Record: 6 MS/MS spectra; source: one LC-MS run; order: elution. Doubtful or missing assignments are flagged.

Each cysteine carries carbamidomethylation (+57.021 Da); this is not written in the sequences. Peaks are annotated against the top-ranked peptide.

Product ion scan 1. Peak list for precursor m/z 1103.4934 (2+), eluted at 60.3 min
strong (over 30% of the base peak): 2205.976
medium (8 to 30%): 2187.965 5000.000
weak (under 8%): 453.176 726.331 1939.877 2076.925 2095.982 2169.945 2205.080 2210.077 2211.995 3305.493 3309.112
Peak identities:
- 726.33: y6
- 1939.88: y17
- 2076.93: y18
- 453.18: b4
- 2205.98: p
Interpretation: EHGEPLFSSHMLDFSEESK
Match probability: 60%

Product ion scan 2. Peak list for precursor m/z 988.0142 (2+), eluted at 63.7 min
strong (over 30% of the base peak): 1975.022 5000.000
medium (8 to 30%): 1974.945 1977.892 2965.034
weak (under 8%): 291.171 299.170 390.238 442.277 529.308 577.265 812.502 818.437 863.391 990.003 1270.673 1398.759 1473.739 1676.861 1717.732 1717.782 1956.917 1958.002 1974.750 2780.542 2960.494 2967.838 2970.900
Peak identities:
- 442.28: y4
- 529.31: y5
- 812.50: y8
- 1270.67: y12
- 1398.76: y13
- 1676.86: y15
- 299.17: b3
- 577.27: b5
- 818.44: b7
- 1975.02: p
Interpretation: NAIYDKLDDDGIISPGIR
Match probability: 90%
Theoretical neutral mass: 1974.0058 Da
Bonds covered: 7 of 17
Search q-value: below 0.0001
Residues whose order the peaks leave open: N1-I3, Y4-D5, G11-I13, P15-R18

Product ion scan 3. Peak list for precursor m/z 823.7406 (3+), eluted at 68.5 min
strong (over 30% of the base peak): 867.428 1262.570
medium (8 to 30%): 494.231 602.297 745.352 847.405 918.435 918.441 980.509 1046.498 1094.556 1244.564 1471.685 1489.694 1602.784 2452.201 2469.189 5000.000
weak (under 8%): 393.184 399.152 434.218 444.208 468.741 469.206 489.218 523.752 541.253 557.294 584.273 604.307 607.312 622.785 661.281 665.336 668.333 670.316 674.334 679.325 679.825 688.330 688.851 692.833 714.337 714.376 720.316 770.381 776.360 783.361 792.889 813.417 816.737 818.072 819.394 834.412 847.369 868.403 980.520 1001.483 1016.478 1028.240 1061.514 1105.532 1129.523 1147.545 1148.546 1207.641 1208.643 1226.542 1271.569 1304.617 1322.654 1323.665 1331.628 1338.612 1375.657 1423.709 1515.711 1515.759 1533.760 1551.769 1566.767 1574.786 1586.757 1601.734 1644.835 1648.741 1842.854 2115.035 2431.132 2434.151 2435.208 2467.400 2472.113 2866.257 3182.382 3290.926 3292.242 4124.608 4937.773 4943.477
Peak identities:
- 393.18: y3
- 494.23: y4
- 607.31: y5
- 770.38: y6
- 867.43: y7
- 434.22: y7++
- 980.51: y8
- 1094.56: y9
- 1207.64: y10
- 1322.65: y11
- 1423.71: y12
- 1551.77: y13
- 489.22: b4
- 602.30: b5
- 776.36: b7
- 847.41: b8
- 918.44: b9
- 1046.50: b10
- 523.75: b10++
- 1147.55: b11
- 1262.57: b12
- 1375.66: b13
- 688.33: b13++
- 1489.69: b14
- 745.35: b14++
- 1602.78: b15
- 1533.76: y13-H2O
- 1129.52: b11-H2O
- 1244.56: b12-H2O
- 622.79: b12-H2O++
- 679.33: b13-H2O++
- 679.83: b13-NH3++
- 1471.69: b14-H2O
- 792.89: b15-H2O++
- 1574.79: a15
- 818.07: p-NH3+++
- 2469.19: p
- 444.21: int(TDIN)
- 1148.55: b11 isotope
- 1208.64: y10 isotope
Interpretation: AKCELSSAAQTDINLPYLTMDK
Match probability: 99%
Theoretical neutral mass: 2468.1927 Da
Bonds covered: 15 of 21
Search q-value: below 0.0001
Residues whose order the peaks leave open: A1-E4, M20-K22

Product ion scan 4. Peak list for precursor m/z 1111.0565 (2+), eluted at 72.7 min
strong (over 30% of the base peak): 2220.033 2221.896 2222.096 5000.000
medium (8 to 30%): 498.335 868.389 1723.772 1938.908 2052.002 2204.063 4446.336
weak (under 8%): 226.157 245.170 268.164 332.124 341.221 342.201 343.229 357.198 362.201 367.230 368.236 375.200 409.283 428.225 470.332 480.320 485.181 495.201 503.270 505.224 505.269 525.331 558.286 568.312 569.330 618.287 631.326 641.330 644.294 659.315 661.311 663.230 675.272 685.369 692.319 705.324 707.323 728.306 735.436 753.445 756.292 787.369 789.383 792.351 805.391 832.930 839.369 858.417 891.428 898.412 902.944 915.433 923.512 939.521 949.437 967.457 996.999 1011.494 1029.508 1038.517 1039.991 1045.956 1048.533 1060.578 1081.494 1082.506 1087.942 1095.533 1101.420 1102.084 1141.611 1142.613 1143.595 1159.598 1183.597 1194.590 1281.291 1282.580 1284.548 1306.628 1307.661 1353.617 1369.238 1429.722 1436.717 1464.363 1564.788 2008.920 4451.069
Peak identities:
- 505.22: y4
- 661.31: y6
- 792.35: y7
- 891.43: y8
- 1282.58: y11
- 1353.62: y12
- 1723.77: y16
- 2008.92: y19
- 498.34: b5
- 753.45: b8
- 939.52: b10
- 1429.72: b14
- 644.29: y6-NH3
- 409.28: b4-H2O
- 480.32: b5-H2O
- 735.44: b8-H2O
- 470.33: a5
Interpretation: VIITAPSADAPMYVMGVNEDK
Match probability: 90%
Theoretical neutral mass: 2220.0806 Da
Bonds covered: 9 of 20
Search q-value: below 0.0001
Residues whose order the peaks leave open: V1-I2, I3-A5, P6-A8, P11-Y13, G16-V17, N18-K21

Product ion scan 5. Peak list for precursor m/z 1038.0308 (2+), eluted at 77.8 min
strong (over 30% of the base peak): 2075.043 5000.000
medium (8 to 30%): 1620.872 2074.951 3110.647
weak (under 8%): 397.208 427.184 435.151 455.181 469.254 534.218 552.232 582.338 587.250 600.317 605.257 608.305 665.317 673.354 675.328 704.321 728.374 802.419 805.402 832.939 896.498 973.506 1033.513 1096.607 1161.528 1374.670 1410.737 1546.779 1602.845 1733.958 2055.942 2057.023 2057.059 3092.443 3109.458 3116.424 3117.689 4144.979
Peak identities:
- 469.25: y4
- 582.34: y5
- 896.50: y8
- 1096.61: y10
- 1410.74: y13
- 1620.87: y15
- 1733.96: y16
- 455.18: b4
- 552.23: b5
- 665.32: b6
- 973.51: y18-H2O++
- 534.22: b5-H2O
- 704.32: b7-H2O
- 427.18: a4
- 2075.04: p
Interpretation: [Gln->pyro-Glu]-QDDIPLGEQTVSQVLNHAK
Match probability: 90%
Theoretical neutral mass: 2074.0331 Da
Bonds covered: 8 of 18
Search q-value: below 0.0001
Residues whose order the peaks leave open: Q1-D3, G7-Q9, T10-V11, S12-V14, N16-K19

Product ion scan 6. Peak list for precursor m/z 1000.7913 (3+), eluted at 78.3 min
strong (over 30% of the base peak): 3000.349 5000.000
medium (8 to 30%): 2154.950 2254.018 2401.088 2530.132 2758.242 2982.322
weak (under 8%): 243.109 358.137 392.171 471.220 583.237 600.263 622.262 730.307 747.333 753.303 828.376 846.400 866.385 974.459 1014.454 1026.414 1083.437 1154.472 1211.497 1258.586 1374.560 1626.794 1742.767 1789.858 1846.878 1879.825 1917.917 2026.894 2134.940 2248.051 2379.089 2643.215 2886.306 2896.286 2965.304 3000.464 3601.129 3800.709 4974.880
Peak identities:
- 392.17: y3
- 622.26: y5
- 753.30: y6
- 866.39: y7
- 1026.41: y8
- 1083.44: y9
- 1154.47: y10
- 1211.50: y11
- 1374.56: y12
- 1742.77: y16
- 1879.83: y17
- 2026.89: y18
- 2154.95: y19
- 2254.02: y20
- 2401.09: y21
- 2530.13: y22
- 2643.22: y23
- 2758.24: y24
- 2886.31: y25
- 243.11: b2
- 358.14: b3
- 471.22: b4
- 600.26: b5
- 747.33: b6
- 846.40: b7
- 974.46: b8
- 1258.59: b10
- 1626.79: b14
- 1789.86: b15
- 1846.88: b16
- 1917.92: b17
- 2248.05: b20
- 2379.09: b21
- 583.24: b5-NH3
- 730.31: b6-NH3
- 3000.35: p
Interpretation: NQDLEFVQFHPTGIYGAGCLMTEGCR
Match probability: 99%
Theoretical neutral mass: 2999.3364 Da
Bonds covered: 19 of 25
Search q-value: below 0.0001
Residues whose order the peaks leave open: P11-I14, T22-E23, G24-R26

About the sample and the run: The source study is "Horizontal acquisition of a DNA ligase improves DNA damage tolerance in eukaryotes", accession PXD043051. Source species: Adineta vaga. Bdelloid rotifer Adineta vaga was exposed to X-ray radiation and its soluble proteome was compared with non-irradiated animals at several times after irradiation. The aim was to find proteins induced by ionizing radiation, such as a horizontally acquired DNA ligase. The proteins underwent trypsin digestion. MS used: timsTOF Pro.